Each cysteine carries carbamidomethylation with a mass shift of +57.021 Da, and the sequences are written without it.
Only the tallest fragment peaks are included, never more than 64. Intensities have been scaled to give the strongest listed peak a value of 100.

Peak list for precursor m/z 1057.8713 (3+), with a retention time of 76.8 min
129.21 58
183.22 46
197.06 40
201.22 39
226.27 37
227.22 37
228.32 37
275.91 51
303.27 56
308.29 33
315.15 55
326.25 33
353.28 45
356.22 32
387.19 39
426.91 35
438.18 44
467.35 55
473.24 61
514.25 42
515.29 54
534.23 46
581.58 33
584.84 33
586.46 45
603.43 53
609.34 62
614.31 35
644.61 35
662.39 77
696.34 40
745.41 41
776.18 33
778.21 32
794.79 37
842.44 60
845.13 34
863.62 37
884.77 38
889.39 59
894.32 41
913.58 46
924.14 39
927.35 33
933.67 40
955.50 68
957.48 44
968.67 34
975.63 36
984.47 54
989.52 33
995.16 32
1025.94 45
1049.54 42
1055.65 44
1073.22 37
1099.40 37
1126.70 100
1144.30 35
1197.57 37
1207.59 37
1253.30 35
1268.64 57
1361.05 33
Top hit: AEWQTEPQEPPIPESLAAAAAAAQQLQVAR
Probability correct: 90%
Competing matches: n/a
PTMs: none | Calculated mass: 3170.5996 Da | Error: -2.4 ppm | Bonds covered: 11 of 29 | Source protein: Zinc finger C4H2 domain-containing protein (ZC4H2, Q9NQZ6) | Observed mass: 3170.592 Da | Order not fixed by the main ion series: A1-E2, T5-E6, P7-A17, A23-Q25, Q27-R30
Peaks accounted for: 473.24 is y4, 586.46 is y5, 913.58 is y8, 984.47 is y9, 1055.65 is y10, 1126.70 is y11, 1268.64 is y13, 201.22 is b2, 387.19 is b3, 515.29 is b4, 745.41 is b6, 842.44 is b7 or y7

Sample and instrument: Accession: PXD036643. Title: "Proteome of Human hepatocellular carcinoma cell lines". Source species: Homo sapiens. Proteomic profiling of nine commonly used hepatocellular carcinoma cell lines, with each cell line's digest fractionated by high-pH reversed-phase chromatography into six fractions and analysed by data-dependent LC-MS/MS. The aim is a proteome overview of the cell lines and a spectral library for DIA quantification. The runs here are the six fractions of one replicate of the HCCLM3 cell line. Sample details: run type: fraction series; strain: HCCLM3; material: cultured cells; health: hepatocellular carcinoma; medium: DMEM with 10% fetal bovine serum; extract: whole-cell lysate tryptic peptides, high-pH reversed-phase fractionated; fraction: 6. Peptides were generated by digestion with trypsin. The measurements used Q Exactive HF as the mass spectrometer and HCD for fragmentation. Fragment tolerance: 0.5 m/z.